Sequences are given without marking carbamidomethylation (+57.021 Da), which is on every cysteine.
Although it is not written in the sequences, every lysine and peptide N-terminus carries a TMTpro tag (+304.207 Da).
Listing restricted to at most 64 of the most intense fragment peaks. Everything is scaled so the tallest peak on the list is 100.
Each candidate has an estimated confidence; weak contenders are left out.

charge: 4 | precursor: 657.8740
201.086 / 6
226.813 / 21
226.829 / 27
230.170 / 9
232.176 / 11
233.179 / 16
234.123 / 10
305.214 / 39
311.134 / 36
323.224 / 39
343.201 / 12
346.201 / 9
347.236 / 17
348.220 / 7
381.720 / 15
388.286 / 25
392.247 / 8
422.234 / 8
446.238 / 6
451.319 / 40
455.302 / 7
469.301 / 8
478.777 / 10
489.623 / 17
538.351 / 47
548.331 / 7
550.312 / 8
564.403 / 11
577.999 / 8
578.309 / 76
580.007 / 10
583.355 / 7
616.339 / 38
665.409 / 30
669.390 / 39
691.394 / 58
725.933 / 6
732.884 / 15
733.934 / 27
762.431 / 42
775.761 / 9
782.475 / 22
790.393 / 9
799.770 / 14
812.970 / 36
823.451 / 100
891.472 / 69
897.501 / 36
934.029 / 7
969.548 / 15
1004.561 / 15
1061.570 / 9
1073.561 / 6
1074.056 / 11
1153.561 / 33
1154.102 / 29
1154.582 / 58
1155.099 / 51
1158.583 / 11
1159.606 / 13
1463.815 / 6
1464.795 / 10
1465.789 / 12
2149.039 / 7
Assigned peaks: 578.309 (b3); 891.472 (b6); 691.394 (b4); 538.351 (y2); 762.431 (b5); 451.319 (y1); 305.214 (intact tag); 669.390 (y3); 616.339 (b12+++); 812.970 (y9++); 897.501 (y5); 665.409 (y6++); 733.934 (y7++); 782.475 (y4); 489.623 (y7+++); 969.548 (y12++); 1004.561 (b7); 580.007 (y10+++); 1061.570 (b8); 577.999 (b11+++); 550.312 (a3); 392.247 (b1); 934.029 (y11++); 548.331 (int KD); 201.086 (int AE)
Rank 1: SGEIAEIGTHKDLMSK
Posterior probability: 0.99
Close rivals: none found
Modified residues: only the fixed ones; Chemical formula: C96[13C]21H197N23[15N]6O35S; Monoisotopic mass: 2627.4774 Da; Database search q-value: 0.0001; Species: Bdellovibrio bacteriovorus; Stretches of unproven order: G2-E3

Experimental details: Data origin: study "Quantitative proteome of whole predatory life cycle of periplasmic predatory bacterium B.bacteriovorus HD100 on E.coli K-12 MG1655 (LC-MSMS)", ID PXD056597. Sample source (organism): Bdellovibrio bacteriovorus HD100. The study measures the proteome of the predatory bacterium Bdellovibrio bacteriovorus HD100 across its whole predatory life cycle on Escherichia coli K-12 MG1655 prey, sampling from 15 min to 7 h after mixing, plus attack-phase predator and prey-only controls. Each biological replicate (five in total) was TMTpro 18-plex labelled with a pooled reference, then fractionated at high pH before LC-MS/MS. Sample conditions: strain: HD100 and K-12 MG1655; material: cell pellet; genotype: wild type; medium: Ca/HEPES buffer. Cleavage enzyme: trypsin. Instrument used: Orbitrap Fusion Lumos.